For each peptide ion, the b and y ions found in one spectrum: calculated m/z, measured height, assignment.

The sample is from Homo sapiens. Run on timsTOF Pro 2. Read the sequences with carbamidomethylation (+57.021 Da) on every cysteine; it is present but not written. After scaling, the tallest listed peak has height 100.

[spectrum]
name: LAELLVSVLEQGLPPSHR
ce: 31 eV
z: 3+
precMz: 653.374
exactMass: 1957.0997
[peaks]
(297.161,25%) y5^2;
(312.178,13%) y2;
(314.171,51%) b3;
(399.210,21%) y3;
(427.255,70%) b4;
(446.243,31%) y8^2;
(496.263,25%) y4;
(510.765,18%) y9^2;
(540.339,12%) b5;
(567.307,32%) y10^2;
(593.315,100%) y5;
(616.841,5%) y11^2;
(639.408,17%) b6;
(660.357,20%) y12^2;
(706.399,4%) y6;
(709.891,34%) y13^2;
(726.440,10%) b7;
(763.421,19%) y7;
(766.433,33%) y14^2;
(822.975,28%) y15^2;
(825.508,13%) b8;
(887.497,24%) y16^2;
(891.480,33%) y8;
(923.015,11%) y17^2;
(1020.522,17%) y9;
(1133.606,9%) y10;
(1252.715,4%) b12

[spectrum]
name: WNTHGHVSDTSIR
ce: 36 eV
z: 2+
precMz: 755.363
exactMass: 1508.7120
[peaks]
(402.177,83%) b3;
(476.283,100%) y4;
(596.258,61%) b5;
(678.342,31%) y6;
(733.316,16%) b6;
(777.410,47%) y7;
(832.385,33%) b7;
(914.469,17%) y8;
(971.490,63%) y9

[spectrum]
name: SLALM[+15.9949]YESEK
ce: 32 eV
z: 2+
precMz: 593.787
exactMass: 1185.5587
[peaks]
(201.123,27%) b2;
(272.160,100%) b3;
(363.187,43%) y3;
(385.245,65%) b4;
(492.230,47%) y4;
(532.280,36%) b5;
(655.293,75%) y5;
(802.329,54%) y6;
(824.386,11%) b7;
(915.413,45%) y7;
(986.450,11%) y8

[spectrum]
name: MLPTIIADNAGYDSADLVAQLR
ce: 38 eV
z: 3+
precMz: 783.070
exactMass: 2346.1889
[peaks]
(245.132,28%) b2;
(288.203,23%) y2;
(293.687,19%) y5^2;
(342.185,17%) b3;
(350.229,14%) y6^2;
(407.743,13%) y7^2;
(416.262,36%) y3;
(443.232,13%) b4;
(486.777,15%) y9^2;
(487.299,100%) y4;
(544.291,16%) y10^2;
(556.316,22%) b5;
(586.367,94%) y5;
(625.822,17%) y11^2;
(654.333,12%) y12^2;
(669.400,31%) b6;
(689.852,11%) y13^2;
(699.451,45%) y6;
(740.438,11%) b7;
(746.873,17%) y14^2;
(804.387,24%) y15^2;
(814.478,100%) y7;
(855.464,21%) b8;
(885.515,35%) y8;
(896.447,13%) y17^2;
(969.507,9%) b9;
(972.547,21%) y9;
(1040.544,12%) b10;
(1052.039,10%) y20^2;
(1087.574,30%) y10;
(1097.566,9%) b11;
(1307.659,3%) y12

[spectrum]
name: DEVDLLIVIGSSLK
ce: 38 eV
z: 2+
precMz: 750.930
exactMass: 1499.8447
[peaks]
(245.077,100%) b2;
(344.145,43%) b3;
(434.261,87%) y4;
(459.172,43%) b4;
(491.282,37%) y5;
(572.256,26%) b5;
(604.366,61%) y6;
(685.340,9%) b6;
(703.435,90%) y7;
(798.424,33%) b7;
(816.519,50%) y8;
(929.603,34%) y9;
(1157.714,49%) y11

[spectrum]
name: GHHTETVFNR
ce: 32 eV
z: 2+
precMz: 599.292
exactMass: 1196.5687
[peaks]
(289.162,56%) y2;
(332.147,89%) b3;
(433.194,89%) b4;
(535.299,22%) y4;
(562.237,100%) b5;
(636.346,87%) y5;
(765.389,51%) y6;
(866.437,93%) y7;
(1003.496,44%) y8

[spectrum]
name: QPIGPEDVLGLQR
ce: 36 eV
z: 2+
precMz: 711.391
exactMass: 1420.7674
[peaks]
(226.119,28%) b2;
(303.178,19%) y2;
(339.203,32%) b3;
(396.224,8%) b4;
(416.262,32%) y3;
(473.283,71%) y4;
(586.367,100%) y5;
(685.436,39%) y6;
(800.462,56%) y7;
(929.505,11%) y8;
(1026.558,30%) y9;
(1083.579,35%) y10

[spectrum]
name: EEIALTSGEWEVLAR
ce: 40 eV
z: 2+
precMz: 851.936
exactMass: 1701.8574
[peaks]
(246.156,37%) y2;
(259.092,66%) b2;
(359.240,60%) y3;
(372.177,100%) b3;
(443.214,96%) b4;
(458.309,50%) y4;
(556.298,52%) b5;
(587.351,22%) y5;
(657.345,84%) b6;
(744.377,53%) b7;
(773.430,58%) y6;
(902.473,29%) y7;
(930.441,23%) b9;
(959.495,46%) y8;
(1046.526,63%) y9;
(1147.574,80%) y10;
(1260.658,24%) y11;
(1331.695,12%) y12

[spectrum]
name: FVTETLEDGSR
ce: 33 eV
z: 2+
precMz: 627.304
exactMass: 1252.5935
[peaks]
(247.144,33%) b2;
(262.151,9%) y2;
(319.172,35%) y3;
(348.192,21%) b3;
(434.199,36%) y4;
(477.234,15%) b4;
(563.242,23%) y5;
(578.282,17%) b5;
(676.326,33%) y6;
(777.374,100%) y7;
(906.416,21%) y8;
(1007.464,37%) y9;
(1106.532,14%) y10

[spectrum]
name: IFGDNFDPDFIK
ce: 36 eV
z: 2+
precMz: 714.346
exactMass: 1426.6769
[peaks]
(261.160,46%) b2;
(407.265,36%) y3;
(433.208,34%) b4;
(522.292,18%) y4;
(547.251,17%) b5;
(619.345,100%) y5;
(694.320,12%) b6;
(734.372,35%) y6;
(809.346,26%) b7;
(881.440,40%) y7;
(995.483,33%) y8;
(1021.426,25%) b9;
(1110.510,5%) y9;
(1167.532,5%) y10;
(1168.495,24%) b10;
(1314.600,16%) y11

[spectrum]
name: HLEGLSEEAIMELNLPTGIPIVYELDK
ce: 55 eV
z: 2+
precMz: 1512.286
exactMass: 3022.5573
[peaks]
(262.140,35%) y2;
(375.224,60%) y3;
(380.193,63%) b3;
(504.266,16%) y4;
(550.298,77%) b5;
(637.330,100%) b6;
(667.330,44%) y5;
(766.373,92%) b7;
(766.398,89%) y6;
(895.416,16%) b8;
(966.453,19%) b9;
(976.535,87%) y8;
(1079.537,100%) b10;
(1146.641,68%) y10;
(1210.577,42%) b11;
(1344.741,56%) y12;
(1452.704,39%) b13

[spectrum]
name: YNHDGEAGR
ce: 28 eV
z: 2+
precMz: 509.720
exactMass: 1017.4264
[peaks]
(415.172,54%) b3;
(489.242,100%) y5;
(604.269,36%) y6;
(741.327,36%) y7;
(855.370,63%) y8

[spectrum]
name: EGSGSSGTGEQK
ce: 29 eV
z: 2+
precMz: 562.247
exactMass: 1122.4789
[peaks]
(275.171,92%) y2;
(404.214,76%) y3;
(461.235,41%) y4;
(562.283,75%) y5;
(619.305,41%) y6;
(706.337,100%) y7;
(793.369,19%) y8;
(849.322,44%) b10;
(850.390,22%) y9;
(937.422,88%) y10;
(994.444,63%) y11